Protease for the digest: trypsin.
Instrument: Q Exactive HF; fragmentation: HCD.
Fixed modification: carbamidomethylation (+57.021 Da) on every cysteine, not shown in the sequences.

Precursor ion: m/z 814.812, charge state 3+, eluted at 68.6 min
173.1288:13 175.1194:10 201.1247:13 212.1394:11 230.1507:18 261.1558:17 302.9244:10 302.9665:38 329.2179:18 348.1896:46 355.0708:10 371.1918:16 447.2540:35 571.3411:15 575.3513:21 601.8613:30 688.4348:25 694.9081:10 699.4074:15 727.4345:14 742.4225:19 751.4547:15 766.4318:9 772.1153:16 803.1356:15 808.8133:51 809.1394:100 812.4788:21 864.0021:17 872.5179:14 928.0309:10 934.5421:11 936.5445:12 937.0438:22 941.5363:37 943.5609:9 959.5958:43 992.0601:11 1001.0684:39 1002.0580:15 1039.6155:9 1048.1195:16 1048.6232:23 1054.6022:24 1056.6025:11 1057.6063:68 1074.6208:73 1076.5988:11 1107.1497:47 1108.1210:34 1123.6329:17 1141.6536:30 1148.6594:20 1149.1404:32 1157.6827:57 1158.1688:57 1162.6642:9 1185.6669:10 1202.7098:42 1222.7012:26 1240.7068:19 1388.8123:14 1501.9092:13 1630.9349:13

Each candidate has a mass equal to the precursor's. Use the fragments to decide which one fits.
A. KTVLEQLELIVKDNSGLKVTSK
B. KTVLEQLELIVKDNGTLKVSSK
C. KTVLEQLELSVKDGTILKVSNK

(C)

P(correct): 99%
Fragment ions: internal TV-28 = 173.13 | internal TV = 201.12 | b2-18 = 212.14 | b2 = 230.15 | y2 = 261.16 | b3 = 329.22 | y3 = 348.19 | internal LEQ = 371.19 | y4 = 447.25 | b5 = 571.34 | y5 = 575.35 | y11^2 = 601.86 | y6 = 688.43 | y13^2 = 694.91 | b6 = 699.41 | b13^2 = 742.42 | y14^2 = 751.45 | y21^3 = 772.12 | parent-18^3 = 808.81 | parent-17^3 = 809.14 | b7 = 812.48 | y16-17^2 = 864.00 | y16^2 = 872.52 | y17-17^2 = 928.03 | b17^2 = 934.54 | y17^2 = 936.54 | y17^2 iso1 = 937.04 | b8 = 941.54 | y9 = 959.60 | y18-18^2 = 992.06 | y18^2 = 1001.07 | b19-17^2 = 1039.62 | b19^2 = 1048.12 | b19^2 iso1 = 1048.62 | b9 = 1054.60 | y10-18 = 1056.60 | y19^2 = 1057.61 | y10 = 1074.62 | y20^2 = 1107.15 | b10-18 = 1123.63 | b10 = 1141.65 | b21^2 = 1148.66 | y21-17^2 = 1149.14 | y21^2 = 1157.68 | y11-17 = 1185.67 | y11 = 1202.71 | b11-18 = 1222.70 | b11 = 1240.71 | y13 = 1388.81 | y14 = 1501.91 | y15 = 1630.93